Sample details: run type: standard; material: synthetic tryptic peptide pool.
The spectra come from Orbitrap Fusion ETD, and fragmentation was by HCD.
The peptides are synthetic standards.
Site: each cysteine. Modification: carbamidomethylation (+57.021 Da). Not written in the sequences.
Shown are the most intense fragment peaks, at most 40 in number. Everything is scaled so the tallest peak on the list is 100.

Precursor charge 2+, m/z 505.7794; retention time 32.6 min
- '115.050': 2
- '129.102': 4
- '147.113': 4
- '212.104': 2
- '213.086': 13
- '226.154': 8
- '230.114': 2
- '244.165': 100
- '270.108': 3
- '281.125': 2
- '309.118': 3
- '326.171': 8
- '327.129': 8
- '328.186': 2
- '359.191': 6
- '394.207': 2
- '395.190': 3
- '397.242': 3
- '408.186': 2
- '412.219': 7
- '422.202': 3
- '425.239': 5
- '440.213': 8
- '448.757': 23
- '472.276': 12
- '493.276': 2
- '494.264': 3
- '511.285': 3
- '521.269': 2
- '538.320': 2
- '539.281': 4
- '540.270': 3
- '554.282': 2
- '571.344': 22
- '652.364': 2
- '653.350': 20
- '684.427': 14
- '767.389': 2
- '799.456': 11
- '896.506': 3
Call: GGPDLVLDPK
Assignment confidence: very high, 99%
Modified residues: none | Molecular formula: C45H75N11O15 | Calculated mass: 1009.5444 Da | Precursor mass error: -0.2 ppm | Matched intensity: 93% | Bond coverage: 8 of 9
Fragment assignments: y2 at 244.17, y8++ at 448.76, y5 at 571.34, PDLVLD internal at 653.35, y6 at 684.43, PD internal at 213.09, y4 at 472.28, y7 at 799.46, b5 at 440.21, y2-H2O at 226.15, PDL internal at 326.17, b4 at 327.13, a5 at 412.22, y3 at 359.19, PDLV internal at 425.24, y1-H2O at 129.10, b6 at 539.28, y1 at 147.11, b4-H2O at 309.12, y8 at 896.51, GPD internal at 270.11, a6 at 511.29, b5-H2O at 422.20, b3 at 212.10, b2 at 115.05, b6-H2O at 521.27, b8 at 767.39, PDLVL internal at 538.32, DLV internal at 328.19, b7 at 652.36